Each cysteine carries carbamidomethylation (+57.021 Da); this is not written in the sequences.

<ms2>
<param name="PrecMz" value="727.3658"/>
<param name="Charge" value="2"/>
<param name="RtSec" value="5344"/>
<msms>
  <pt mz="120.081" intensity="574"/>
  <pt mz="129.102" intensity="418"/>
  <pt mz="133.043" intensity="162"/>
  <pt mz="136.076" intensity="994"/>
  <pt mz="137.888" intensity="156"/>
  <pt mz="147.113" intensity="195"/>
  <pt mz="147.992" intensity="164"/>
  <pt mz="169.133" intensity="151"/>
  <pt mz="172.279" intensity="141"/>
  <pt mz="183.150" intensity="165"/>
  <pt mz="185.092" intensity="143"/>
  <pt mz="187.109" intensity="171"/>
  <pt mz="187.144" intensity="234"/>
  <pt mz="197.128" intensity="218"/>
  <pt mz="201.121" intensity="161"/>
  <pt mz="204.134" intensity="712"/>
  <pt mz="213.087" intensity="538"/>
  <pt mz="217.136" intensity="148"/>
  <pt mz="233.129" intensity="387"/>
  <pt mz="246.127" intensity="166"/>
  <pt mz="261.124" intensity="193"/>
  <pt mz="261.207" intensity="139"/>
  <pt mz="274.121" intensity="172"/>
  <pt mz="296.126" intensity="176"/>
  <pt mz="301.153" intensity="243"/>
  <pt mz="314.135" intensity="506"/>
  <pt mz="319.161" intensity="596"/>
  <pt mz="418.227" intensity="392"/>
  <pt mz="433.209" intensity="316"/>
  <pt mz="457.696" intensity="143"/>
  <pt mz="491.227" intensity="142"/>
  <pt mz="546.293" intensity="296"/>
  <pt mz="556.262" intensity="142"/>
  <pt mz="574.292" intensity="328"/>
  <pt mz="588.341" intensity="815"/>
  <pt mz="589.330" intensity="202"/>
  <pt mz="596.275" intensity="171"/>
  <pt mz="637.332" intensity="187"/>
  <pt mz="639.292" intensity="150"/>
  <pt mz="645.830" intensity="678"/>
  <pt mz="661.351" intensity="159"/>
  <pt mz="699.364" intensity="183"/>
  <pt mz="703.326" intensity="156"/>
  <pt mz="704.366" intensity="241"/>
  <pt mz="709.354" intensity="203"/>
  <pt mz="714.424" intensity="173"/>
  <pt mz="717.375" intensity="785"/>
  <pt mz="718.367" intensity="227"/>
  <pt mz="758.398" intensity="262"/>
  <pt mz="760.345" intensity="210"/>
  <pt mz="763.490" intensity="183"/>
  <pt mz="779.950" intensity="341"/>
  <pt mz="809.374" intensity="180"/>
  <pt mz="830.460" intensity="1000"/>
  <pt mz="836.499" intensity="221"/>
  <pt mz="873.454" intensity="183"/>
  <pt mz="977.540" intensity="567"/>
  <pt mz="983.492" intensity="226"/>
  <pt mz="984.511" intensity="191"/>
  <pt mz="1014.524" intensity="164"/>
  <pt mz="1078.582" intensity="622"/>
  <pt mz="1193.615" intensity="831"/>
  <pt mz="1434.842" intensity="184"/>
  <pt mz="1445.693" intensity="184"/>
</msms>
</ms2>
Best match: YPDTFLEGIVN[+0.9840]GK - 99%
Modified residues: deamidation on N11 | Matched intensity: 62% | Cleavages seen: 11 of 12 | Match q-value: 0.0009 | Source protein: Potassium channel tetramerization domain containing 4 (Kctd4, D3ZXL9) | Location: 54-66 | Taxon: Rattus norvegicus | Measured neutral mass: 1452.717 Da | Order not shown by the fragments: G8-I9
Peak annotations:
* 120.081 = immonium F
* 129.102 = y1-H2O
* 136.076 = immonium Y
* 147.113 = y1
* 185.092 = internal PD-CO
* 187.109 = y2-NH3
* 204.134 = y2
* 213.087 = internal PD
* 233.129 = a2
* 261.124 = b2
* 296.126 = internal PDT-H2O
* 301.153 = y3-H2O
* 314.135 = internal PDT
* 319.161 = y3
* 418.227 = y4
* 588.341 = y6
* 645.830 = y12++
* 699.364 = y7-H2O
* 703.326 = internal PDTFLE
* 717.375 = y7
* 718.367 = precursor-H2O++
* 830.460 = y8
* 977.540 = y9
* 1078.582 = y10
* 1193.615 = y11

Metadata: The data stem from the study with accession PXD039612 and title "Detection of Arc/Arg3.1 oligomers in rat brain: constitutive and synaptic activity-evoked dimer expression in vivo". Biological source: Rattus norvegicus. Peptides were generated by digestion with trypsin. Instrument: Orbitrap Exploris 480; fragmentation: HCD.